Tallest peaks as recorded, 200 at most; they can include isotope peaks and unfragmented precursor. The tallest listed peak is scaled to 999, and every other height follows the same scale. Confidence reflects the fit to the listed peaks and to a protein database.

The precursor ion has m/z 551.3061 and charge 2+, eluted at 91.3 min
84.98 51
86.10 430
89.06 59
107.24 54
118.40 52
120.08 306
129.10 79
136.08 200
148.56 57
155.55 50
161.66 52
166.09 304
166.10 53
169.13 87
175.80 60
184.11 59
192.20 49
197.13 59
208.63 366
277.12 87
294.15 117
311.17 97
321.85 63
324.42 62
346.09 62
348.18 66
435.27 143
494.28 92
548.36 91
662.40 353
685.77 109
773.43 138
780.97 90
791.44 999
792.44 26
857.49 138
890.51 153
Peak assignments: 86.10 = Imm-L/I | 120.08 = Imm-F | 166.09 = y_1 | 169.13 = int PV-CO | 184.11 = a_2 | 197.13 = int PV | 294.15 = b_3-NH3 | 311.17 = b_3 | 435.27 = y_3 | 494.28 = y_8++ | 548.36 = y_4 | 662.40 = y_5 | 773.43 = y_6-H2O | 791.44 = y_6 | 792.44 = y_6 iso1 | 890.51 = y_7
Best candidate: NPVENIIRF
Match confidence: almost certain, 99%
Alternatives: n/a
Molecular formula: C50H80N14O14; Calculated monoisotopic mass: 1100.5978 Da; Error: -0.2 ppm; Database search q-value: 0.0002; Protein: Serine/threonine/tyrosine-interacting protein (STYX, Q8WUJ0); Residues: 90-98; Organism: Homo sapiens; Precursor neutral mass: 1100.598 Da; Order not shown by the fragments: I7-R8

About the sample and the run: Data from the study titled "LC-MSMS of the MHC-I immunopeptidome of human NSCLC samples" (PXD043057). Sample organism: Homo sapiens. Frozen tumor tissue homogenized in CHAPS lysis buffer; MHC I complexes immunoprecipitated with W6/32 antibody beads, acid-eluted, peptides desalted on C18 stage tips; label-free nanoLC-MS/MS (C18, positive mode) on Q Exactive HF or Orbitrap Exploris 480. Conditions of this sample: material: lung tumor tissue; clinical group: non-small cell lung carcinoma; extract: MHC class I immunoprecipitation (W6/32), eluted peptides. No protease step here; the peptides were measured undigested.